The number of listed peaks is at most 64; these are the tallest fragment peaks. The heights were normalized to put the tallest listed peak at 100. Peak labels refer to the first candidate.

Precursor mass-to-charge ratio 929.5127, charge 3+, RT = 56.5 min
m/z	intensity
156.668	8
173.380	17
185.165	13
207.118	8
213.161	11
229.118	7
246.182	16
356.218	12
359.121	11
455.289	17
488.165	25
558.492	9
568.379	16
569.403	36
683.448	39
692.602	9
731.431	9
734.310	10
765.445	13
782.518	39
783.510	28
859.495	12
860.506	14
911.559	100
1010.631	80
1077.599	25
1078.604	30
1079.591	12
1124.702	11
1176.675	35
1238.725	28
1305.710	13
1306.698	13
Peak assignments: a2 185.165, b2 213.161, int(VE) 229.118, y2 246.182, int(LLQ(+0.98)) 356.218, int(GDAD) 359.121, b4 455.289, b5 568.379, y5 569.403, y6 683.448, b6 731.431, y7 782.518, b7 859.495, y8 911.559, y9 1010.631, b9 1077.599, b9 isotope 1078.604, b10 1176.675, y11 1238.725, b11 1305.710
First choice: VLLQ(+0.98)LYQAFVEGDADLVEVNPLIVK
Est. probability: 0.95
PTMs: deamidation on Q4; Molecular formula: C130H208N28O39; Monoisotopic mass: 2785.5153 Da; Precursor error: +0.3 ppm; Matched intensity: 76%; Protein: Succinate--CoA ligase [ADP-forming] subunit beta (sucC, A0A0D8FTE7); Order taken from the database: V1-L2, L3-Q4, A8-F9, G12-A14, D15-L16, P21-I23, V24-K25

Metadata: The sample is from Ferrimicrobium acidiphilum DSM 19497. Experimental condition: strain: DSM 19497; material: cells. Digestion enzyme: trypsin. Setup: Orbitrap Fusion, HCD.